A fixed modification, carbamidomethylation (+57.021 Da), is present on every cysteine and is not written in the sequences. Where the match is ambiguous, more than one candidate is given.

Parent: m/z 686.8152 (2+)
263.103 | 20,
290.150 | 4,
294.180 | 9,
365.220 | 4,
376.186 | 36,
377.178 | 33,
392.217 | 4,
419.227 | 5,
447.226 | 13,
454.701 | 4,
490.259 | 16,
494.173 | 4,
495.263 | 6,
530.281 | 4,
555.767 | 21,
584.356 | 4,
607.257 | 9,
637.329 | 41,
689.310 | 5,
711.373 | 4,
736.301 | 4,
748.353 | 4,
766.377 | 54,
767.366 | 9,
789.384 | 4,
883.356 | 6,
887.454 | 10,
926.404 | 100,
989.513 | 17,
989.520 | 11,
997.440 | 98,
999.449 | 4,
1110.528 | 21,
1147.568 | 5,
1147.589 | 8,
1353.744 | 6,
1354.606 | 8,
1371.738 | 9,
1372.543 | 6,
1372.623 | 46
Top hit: FDIACEFISDR, secure
Mods: only the fixed ones; Mass error: +2.1 ppm; Matched intensity: 79%; Cleavages seen: 8 of 10; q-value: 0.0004; Measured neutral mass: 1371.616 Da; Cleavage: one end was not made by the enzyme
What each peak is:
b2: 263.103
y2: 290.150
b3: 376.186
y3: 377.178
a4: 419.227
b4: 447.226
y7-H2O 2+: 454.701
y4: 490.259
y9 2+: 555.767
b5: 607.257
y5: 637.329
b6: 736.301
y6-H2O: 748.353
y6: 766.377
b7: 883.356
y7: 926.404
y8: 997.440
y9: 1110.528
precursor: 1372.623

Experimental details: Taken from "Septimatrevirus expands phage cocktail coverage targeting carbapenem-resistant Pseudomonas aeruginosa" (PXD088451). Protease: trypsin. Instrument used: timsTOF HT.